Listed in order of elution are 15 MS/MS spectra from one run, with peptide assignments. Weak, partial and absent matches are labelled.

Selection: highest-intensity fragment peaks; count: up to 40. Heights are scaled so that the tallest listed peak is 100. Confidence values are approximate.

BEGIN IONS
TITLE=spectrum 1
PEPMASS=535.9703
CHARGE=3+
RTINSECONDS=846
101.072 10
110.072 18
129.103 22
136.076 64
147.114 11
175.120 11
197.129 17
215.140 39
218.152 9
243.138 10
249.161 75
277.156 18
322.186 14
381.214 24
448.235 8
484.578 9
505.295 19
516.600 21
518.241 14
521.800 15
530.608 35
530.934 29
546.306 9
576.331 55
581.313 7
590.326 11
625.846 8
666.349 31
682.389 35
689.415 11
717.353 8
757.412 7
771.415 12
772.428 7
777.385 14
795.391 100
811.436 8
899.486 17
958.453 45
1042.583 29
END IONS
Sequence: EILAHPQQIAAMRK, confident
Elemental formula: C70H120N22O19S
Precursor error: +4.3 ppm
Organism: Acididesulfobacillus acetoxydans
Interpreted peaks:
mz,ion
576.33,y5
215.14,a2
682.39,y12++
1042.58,y9
129.10,y1-H2O
505.30,y4
110.07,immonium H
899.49,b8-H2O
521.80,y9++
322.19,b6-H2O++
771.42,b7-H2O
590.33,y10++
147.11,y1
689.42,y6
101.07,immonium Q
243.14,b2
546.31,b5-H2O
625.85,y11++
Probably mixed in: LYEEGVYAK/2 at m/z 536.27, with y2 218.15, b2 277.16, y3 381.21, y6 666.35, y7 795.39, y8 958.45

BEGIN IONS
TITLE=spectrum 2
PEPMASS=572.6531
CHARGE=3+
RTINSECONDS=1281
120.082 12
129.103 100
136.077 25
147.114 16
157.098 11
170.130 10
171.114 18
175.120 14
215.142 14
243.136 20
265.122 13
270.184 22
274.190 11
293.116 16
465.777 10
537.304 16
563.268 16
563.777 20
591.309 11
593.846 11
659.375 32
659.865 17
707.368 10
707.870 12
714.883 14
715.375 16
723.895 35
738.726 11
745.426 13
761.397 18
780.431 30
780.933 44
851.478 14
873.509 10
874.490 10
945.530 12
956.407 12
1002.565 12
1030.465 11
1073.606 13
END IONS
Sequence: GVIEMLAEKNQDIKK, confident
Elemental formula: C74H130N20O24S
Precursor error: +5.1 ppm
Organism: Acididesulfobacillus acetoxydans
Interpreted peaks:
mz,ion
129.10,a2
780.93,y13++ isotope
723.90,y12++
659.38,y11++
780.43,y13++
270.18,b3
243.14,IE internal
715.38,y12-NH3++
537.30,y9++
147.11,y1
714.88,y12-H2O++
215.14,IE-CO internal
745.43,y6
1073.61,y9
1002.57,y8
593.85,y10++
157.10,b2

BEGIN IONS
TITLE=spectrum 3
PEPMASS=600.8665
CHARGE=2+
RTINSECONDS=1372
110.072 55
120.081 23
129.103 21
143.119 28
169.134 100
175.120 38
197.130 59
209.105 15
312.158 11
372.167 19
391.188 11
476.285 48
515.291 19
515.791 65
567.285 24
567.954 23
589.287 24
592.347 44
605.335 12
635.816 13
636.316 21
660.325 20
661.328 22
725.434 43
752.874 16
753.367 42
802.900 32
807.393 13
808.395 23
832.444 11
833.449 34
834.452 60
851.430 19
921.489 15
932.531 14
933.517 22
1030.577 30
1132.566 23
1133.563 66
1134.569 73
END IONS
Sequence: RLNILDTSLR, possible
Interpreted peaks:
mz,ion
476.29,y4
592.35,prec-NH3++
725.43,b6
175.12,y1

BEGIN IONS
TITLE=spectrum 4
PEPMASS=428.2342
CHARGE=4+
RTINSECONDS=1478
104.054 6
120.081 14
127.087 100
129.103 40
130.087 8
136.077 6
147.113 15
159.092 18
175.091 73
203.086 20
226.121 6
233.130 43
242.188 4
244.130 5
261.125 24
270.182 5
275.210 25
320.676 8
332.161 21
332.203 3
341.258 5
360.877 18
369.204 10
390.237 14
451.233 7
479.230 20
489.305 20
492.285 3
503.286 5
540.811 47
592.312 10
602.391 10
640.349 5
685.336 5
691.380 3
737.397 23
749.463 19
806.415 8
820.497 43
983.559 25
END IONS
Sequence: VKLPSDFWPHGEVAK, probable
Elemental formula: C81H120N20O21
Precursor error: +8.2 ppm
Organism: Acididesulfobacillus acetoxydans
Interpreted peaks:
mz,ion
129.10,y1-H2O
737.40,y7
159.09,immonium W
147.11,y1
120.08,immonium F
369.20,y7++
320.68,y6++
130.09,y1-NH3
685.34,y12++
640.35,y6
503.29,y5
341.26,b3

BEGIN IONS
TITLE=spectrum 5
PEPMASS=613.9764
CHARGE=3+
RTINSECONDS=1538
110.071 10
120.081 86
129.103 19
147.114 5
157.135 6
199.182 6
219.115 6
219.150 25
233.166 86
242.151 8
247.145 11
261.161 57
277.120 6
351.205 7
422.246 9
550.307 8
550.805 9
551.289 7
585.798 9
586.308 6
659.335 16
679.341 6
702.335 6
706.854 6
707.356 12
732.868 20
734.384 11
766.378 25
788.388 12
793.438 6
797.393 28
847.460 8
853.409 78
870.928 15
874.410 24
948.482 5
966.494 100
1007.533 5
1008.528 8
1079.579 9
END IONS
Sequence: VFEFFGEHLSTEKRN, confident
Elemental formula: C84H122N22O25
Precursor error: +6.6 ppm
Organism: Acididesulfobacillus acetoxydans
Interpreted peaks:
mz,ion
120.08,immonium F
797.39,y13++
219.15,a2
732.87,y12++
659.34,y11++
870.93,y14++
788.39,y13-H2O++
247.15,b2
734.38,y6
110.07,immonium H
585.80,y10++
847.46,y7
277.12,FE internal
Probably mixed in: FLLSSQEAGFK/2 at m/z 613.83, with y1 147.11, b2 261.16, y3 351.21, y5 551.29, y6 679.34, y7 766.38, y8 853.41, y9 966.49, y10 1079.58

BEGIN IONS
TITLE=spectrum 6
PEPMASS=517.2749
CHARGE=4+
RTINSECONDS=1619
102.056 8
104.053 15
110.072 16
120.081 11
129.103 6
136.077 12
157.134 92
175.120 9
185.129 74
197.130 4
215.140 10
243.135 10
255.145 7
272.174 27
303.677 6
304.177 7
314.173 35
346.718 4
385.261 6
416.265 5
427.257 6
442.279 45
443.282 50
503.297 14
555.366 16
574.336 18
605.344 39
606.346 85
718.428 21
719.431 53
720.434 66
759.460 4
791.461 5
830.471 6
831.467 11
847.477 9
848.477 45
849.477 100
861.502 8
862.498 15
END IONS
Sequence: MNEGIAHLYTPFHPAVLR, possible
Interpreted peaks:
mz,ion
110.07,immonium H
555.37,y5
104.05,immonium M
136.08,immonium Y
120.08,immonium F
175.12,y1
102.06,immonium E
346.72,y6++
Probably mixed in: ALELYGIPR/2 at m/z 516.30, with b2 185.13, y2 272.17, b3 314.17, b4 427.26, y4 442.28, y5 605.34, y6 718.43

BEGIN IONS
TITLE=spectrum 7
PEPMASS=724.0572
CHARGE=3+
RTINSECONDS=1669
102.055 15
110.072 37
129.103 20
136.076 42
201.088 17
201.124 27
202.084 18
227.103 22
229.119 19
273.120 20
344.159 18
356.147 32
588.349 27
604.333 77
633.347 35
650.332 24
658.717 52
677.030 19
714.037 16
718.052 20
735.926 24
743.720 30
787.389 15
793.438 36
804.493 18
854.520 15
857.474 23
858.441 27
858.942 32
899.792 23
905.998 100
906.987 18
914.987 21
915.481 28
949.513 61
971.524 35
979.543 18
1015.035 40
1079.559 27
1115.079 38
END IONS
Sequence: EVLIQTRPEAFVHFAEQR, probable
Elemental formula: C98H152N28O28
Precursor error: +7.7 ppm
Organism: Acididesulfobacillus acetoxydans
Interpreted peaks:
mz,ion
110.07,immonium H
971.52,y16++
858.94,y14++ isotope
915.48,y15++ isotope
201.12,a2
858.44,y14++
650.33,y5
914.99,y15++
718.05,prec-H2O+++
229.12,b2
102.06,a1
787.39,y6

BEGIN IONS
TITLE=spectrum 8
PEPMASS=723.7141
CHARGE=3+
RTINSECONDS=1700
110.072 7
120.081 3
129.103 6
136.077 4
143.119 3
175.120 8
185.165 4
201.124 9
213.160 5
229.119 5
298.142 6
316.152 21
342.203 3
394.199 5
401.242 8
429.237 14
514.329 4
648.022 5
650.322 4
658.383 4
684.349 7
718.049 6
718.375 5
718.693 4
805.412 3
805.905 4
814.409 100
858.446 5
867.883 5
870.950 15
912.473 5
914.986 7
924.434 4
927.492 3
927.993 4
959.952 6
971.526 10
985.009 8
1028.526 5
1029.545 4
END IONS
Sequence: LSDLLPYPMIVREEGSGHR, probable
Elemental formula: C95H153N27O29S
Precursor error: +7.2 ppm
Organism: Acididesulfobacillus acetoxydans
Interpreted peaks:
mz,ion
814.41,y14++
316.15,b3
870.95,y15++
429.24,b4
201.12,b2
175.12,y1
985.01,y17++
401.24,a4
110.07,immonium H
684.35,y12++
298.14,b3-H2O
229.12,DL internal
213.16,IV internal
1028.53,y18++
185.17,IV-CO internal
927.99,y16++ isotope
136.08,immonium Y
927.49,y16++
342.20,DLL internal

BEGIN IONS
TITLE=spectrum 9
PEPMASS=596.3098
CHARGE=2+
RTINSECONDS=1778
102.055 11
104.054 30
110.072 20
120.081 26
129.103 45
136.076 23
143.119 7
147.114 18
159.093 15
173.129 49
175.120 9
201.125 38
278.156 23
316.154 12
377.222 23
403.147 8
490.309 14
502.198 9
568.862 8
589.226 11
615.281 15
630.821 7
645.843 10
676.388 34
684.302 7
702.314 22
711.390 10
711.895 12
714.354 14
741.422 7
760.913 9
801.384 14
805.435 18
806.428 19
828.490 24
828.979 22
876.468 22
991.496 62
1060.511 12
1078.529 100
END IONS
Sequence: ISDAEWLVMK, confident
Elemental formula: C54H86N12O16S
Precursor error: +3.8 ppm
Organism: Acididesulfobacillus acetoxydans
Interpreted peaks:
mz,ion
1078.53,y9
991.50,y8
173.13,a2
129.10,y1-H2O
201.13,b2
676.39,y5
104.05,immonium M
278.16,y2
377.22,y3
702.31,b6
876.47,y7
147.11,y1
805.44,y6
159.09,immonium W
490.31,y4
1060.51,y9-H2O
316.15,b3
102.06,immonium E
502.20,DAEW internal
403.15,SDAE internal
684.30,b6-H2O

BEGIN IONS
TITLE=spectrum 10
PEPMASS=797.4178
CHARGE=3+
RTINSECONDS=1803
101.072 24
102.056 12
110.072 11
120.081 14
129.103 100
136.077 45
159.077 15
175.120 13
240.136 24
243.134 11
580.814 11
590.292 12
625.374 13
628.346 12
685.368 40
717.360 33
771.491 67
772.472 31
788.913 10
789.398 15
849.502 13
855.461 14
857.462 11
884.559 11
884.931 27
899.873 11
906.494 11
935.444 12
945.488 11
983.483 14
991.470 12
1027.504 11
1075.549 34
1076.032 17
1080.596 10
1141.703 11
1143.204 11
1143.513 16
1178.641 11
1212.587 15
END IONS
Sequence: GLYHVLHGTLSPMEGIGPDQLR, possible
Interpreted peaks:
mz,ion
136.08,immonium Y
685.37,y6
101.07,immonium Q
175.12,y1
102.06,immonium E
628.35,y5
110.07,immonium H
580.81,b11-H2O++
1178.64,b11

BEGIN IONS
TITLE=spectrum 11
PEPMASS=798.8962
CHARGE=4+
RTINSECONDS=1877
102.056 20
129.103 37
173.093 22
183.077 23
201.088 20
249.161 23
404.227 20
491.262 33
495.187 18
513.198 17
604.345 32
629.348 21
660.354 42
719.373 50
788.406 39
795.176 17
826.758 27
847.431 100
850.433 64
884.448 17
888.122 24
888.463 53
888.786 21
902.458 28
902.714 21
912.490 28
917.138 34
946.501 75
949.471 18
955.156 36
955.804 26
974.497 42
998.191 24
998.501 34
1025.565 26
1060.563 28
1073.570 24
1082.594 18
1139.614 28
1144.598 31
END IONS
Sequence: EAENSLADYRAQLSDQEKAVSDLQENLR, probable
Elemental formula: C132H214N40O52
Precursor error: +7.1 ppm
Organism: Acididesulfobacillus acetoxydans
Interpreted peaks:
mz,ion
850.43,y22+++
888.46,y23+++ isotope
974.50,y8
788.41,y20+++
955.16,y25+++
917.14,y24+++
1144.60,y10
826.76,y21+++
888.12,y23+++
1073.57,y9
183.08,b2-H2O
173.09,a2
102.06,a1
201.09,b2
513.20,b5-H2O
Probably mixed in: IYGSKTYVLGGPTLVQDISGATR/3 at m/z 799.44, with y4 404.23, y5 491.26, y6 604.35, y7 719.37, y8 847.43, b8 912.49, y9 946.50, b10 1082.59, b11 1139.61

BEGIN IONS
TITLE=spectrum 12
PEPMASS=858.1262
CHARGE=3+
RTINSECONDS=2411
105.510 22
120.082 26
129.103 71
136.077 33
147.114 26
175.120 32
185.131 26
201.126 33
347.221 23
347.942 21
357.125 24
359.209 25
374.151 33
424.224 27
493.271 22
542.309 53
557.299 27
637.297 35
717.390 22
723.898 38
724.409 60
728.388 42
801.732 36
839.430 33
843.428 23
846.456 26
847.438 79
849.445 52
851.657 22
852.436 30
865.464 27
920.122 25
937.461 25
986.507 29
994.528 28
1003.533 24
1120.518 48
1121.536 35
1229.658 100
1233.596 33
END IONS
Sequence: KVSGLTAQAEQLLLNYDWPGNVR, probable
Elemental formula: C115H182N32O35
Precursor error: +4.8 ppm
Interpreted peaks:
mz,ion
542.31,y5
1120.52,y9
728.39,y6
1233.60,y10
136.08,immonium Y
175.12,y1
852.44,prec-NH3+++
865.46,b16++
557.30,b11++
493.27,b10++

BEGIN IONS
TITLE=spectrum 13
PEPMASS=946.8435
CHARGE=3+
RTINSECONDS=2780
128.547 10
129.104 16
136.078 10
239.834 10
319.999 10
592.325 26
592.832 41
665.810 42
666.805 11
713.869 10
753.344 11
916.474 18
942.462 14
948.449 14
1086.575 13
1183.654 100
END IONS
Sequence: LNDDRQTVAAMDLLVPGIGEIIGGSQR, possible
Interpreted peaks:
mz,ion
1183.65,y12
665.81,b12++
592.33,y12++
916.47,y9
942.46,b8
1086.58,y11

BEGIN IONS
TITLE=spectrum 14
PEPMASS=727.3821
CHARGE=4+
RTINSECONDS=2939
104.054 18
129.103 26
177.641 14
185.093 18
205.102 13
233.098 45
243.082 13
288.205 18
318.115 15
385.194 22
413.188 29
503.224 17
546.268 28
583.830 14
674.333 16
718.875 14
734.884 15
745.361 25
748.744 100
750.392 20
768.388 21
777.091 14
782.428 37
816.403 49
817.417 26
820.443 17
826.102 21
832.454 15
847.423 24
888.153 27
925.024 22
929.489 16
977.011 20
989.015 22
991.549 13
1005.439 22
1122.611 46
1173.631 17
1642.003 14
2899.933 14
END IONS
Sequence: EMGLMTPGLELAKSLYDKLAAQGANER, probable
Elemental formula: C125H208N34O41S2
Precursor error: +10.8 ppm
Organism: Acididesulfobacillus acetoxydans
Interpreted peaks:
mz,ion
748.74,y21+++
816.40,y8
1122.61,y21++
233.10,a2
782.43,y22+++
413.19,b4-H2O
546.27,y5
745.36,y7
826.10,y23+++
104.05,immonium M
929.49,y9
674.33,y6
318.12,b3
832.45,y15++
243.08,b2-H2O

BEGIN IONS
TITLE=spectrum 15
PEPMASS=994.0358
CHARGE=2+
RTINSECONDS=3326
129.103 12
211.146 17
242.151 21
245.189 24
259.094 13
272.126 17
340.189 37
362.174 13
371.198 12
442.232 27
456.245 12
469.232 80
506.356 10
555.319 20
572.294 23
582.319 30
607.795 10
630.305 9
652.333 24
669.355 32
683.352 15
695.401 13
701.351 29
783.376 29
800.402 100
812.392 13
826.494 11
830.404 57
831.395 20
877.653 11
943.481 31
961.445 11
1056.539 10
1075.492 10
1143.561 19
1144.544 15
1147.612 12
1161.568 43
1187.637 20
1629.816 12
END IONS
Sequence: AVAEALNMPYTPLEEILL, probable
Elemental formula: C91H147N19O28S
Precursor error: +9.4 ppm
Organism: Acididesulfobacillus acetoxydans
Interpreted peaks:
mz,ion
800.40,b8
469.23,PLEE internal
1161.57,b11
340.19,PLE internal
669.36,b7
582.32,PLEEI internal
783.38,b8-NH3
701.35,PYTPLE internal
442.23,b5
245.19,y2
652.33,b7-NH3
242.15,b3
555.32,b6
1143.56,b11-H2O
211.15,PL internal
272.13,AEA internal
1144.54,b11-NH3
362.17,PYT internal
695.40,PLEEIL internal
259.09,EE internal
371.20,b4
1629.82,b15
826.49,y7

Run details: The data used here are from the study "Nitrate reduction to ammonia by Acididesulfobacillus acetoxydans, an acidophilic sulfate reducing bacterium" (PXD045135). The sample is from Acididesulfobacillus acetoxydans. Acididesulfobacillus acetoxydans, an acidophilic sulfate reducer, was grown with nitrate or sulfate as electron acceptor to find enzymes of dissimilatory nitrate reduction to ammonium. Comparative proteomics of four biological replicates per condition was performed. Sample conditions: strain: DSM 29876; material: cells; medium: anoxic basal medium with glycerol and yeast extract; time: mid-exponential phase; treatment: nitrate as electron acceptor (20 mM nitrate). The peptides result from digestion with trypsin. Recorded with HCD fragmentation (instrument: Orbitrap Exploris 480).